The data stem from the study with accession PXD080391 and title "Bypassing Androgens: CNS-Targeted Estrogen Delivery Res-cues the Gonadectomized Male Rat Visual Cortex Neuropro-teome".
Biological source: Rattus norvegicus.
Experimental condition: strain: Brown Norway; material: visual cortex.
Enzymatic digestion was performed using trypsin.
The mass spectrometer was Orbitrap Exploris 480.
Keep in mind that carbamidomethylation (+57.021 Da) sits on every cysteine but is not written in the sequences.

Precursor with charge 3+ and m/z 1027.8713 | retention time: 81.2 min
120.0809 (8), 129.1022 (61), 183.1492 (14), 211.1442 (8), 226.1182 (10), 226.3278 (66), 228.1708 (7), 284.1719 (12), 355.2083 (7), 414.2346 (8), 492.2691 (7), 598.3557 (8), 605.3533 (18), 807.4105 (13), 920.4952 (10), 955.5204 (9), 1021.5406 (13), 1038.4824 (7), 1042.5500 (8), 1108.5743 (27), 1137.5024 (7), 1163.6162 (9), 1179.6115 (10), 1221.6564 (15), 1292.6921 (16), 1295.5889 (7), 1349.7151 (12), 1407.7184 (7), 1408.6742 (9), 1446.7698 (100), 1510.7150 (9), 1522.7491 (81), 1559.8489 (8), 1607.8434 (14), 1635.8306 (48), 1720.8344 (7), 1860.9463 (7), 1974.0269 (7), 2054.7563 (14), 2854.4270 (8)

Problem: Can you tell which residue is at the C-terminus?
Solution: Lysine (K).

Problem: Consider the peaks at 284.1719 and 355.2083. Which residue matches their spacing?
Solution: With a residue mass of 71.0371, alanine (A) matches the gap of 71.0364.

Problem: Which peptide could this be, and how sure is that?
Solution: KVADALTNAASHLDDLPGALSTLSDLHAHK
How sure: confident

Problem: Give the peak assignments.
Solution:
  284.1719 y2
  355.2083 y3
  492.2691 y4
  605.3533 y5
  807.4105 y7
  920.4952 y8
  1021.5406 y9
  1108.5743 y10
  1221.6564 y11
  1349.7151 y13
  1446.7698 y14
  1559.8489 y15
  2854.4270 y28
  228.1708 b2
  414.2346 b4
  598.3557 b6
  955.5204 b10
  1042.5500 b11
  1179.6115 b12
  1292.6921 b13
  1407.7184 b14
  1522.7491 b15
  1635.8306 b16
  1860.9463 b19
  1974.0269 b20
  129.1022 y1-H2O
  211.1442 b2-NH3
  1607.8434 a16
  226.1182 PGA internal

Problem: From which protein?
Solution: Hemoglobin alpha, adult chain 3 (Hba-a1, A0A0A0MP82), residues 64 to 93; the same sequence is also encoded elsewhere (other genes: 1).